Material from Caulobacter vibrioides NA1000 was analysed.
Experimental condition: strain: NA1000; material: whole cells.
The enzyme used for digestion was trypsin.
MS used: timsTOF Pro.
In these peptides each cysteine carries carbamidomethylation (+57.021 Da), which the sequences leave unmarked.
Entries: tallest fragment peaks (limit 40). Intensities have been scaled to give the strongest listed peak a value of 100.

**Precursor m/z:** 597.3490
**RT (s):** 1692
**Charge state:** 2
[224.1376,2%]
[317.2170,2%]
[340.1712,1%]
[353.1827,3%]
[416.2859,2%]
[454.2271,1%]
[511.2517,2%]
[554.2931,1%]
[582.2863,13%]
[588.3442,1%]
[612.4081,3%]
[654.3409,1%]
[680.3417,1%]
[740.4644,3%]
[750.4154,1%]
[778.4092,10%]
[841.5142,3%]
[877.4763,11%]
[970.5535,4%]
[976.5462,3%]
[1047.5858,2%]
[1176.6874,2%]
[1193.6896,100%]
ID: no confident match
Observed mass: 1192.683 Da